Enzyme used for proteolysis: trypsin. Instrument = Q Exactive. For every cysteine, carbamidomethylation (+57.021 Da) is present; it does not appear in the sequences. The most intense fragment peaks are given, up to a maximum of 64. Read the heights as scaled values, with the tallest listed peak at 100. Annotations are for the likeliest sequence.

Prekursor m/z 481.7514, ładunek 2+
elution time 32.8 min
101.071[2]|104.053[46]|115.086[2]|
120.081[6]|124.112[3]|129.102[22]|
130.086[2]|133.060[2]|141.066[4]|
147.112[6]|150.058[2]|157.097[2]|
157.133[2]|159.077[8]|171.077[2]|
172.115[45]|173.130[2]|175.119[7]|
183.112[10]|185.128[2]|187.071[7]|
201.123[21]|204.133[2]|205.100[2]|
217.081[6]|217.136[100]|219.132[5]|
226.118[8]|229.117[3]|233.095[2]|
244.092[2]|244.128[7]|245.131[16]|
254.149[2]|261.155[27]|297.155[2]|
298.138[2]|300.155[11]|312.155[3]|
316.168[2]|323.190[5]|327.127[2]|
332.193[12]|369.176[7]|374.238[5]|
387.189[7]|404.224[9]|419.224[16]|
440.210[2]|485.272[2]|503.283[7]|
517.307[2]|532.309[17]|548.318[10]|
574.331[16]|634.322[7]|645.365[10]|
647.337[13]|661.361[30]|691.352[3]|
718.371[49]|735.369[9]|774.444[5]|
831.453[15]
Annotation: Imm-M (104.053); y1-18 (129.102); y1-17 (130.086); internal SA-18 (141.066); y1 (147.112); internal LA-28 (157.133); internal SA (159.077); internal LS-18 (183.112); internal LA (185.128); internal AD (187.071); internal LS (201.123); a2 (217.136); internal DL (229.117); y2-17 (244.128); b2 (245.131); y2 (261.155); internal LAD (300.155); b3 (316.168); y3 (332.193); internal ADLS (387.189); y4 (419.224); y5 (532.309); y6 (647.337); y7 (718.371); y8 (831.453)
Matches:
- MLADLSANK, probability 0.99
Mods: none; Formula: C40H71N11O14S; Explained intensity: 64%; Bond coverage: 8 of 8; Observed mass: 961.488 Da; Order not fixed by the main ion series: none